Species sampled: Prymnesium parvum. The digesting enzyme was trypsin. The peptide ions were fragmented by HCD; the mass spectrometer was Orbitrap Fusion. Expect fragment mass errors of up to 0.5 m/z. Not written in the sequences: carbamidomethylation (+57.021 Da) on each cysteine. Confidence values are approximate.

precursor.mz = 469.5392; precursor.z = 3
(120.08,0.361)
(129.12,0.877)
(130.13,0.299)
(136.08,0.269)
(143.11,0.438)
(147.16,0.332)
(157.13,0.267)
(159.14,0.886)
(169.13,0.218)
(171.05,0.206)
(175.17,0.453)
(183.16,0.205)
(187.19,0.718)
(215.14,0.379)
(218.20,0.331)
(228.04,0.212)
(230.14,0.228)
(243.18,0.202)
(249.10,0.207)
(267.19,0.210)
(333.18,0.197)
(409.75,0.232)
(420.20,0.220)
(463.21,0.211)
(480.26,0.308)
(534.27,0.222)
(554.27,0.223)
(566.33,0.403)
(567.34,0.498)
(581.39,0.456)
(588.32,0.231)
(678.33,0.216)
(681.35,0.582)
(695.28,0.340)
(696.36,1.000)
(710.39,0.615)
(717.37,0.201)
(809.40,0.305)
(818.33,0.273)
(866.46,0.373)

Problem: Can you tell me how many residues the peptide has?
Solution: Peptide length = 12 residues.

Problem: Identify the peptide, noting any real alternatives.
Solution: DALCEHFNGTSR (prob. 0.99)

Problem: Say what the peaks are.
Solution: [(159.14, "a2"), (187.19, "b2"), (681.35, "y6"), (175.17, "y1"), (120.08, "immonium F"), (818.33, "y7"), (157.13, "y1-H2O"), (409.75, "y7^2+"), (554.27, "y9^2+"), (534.27, "y5"), (420.20, "y4"), (169.13, "b2-H2O")]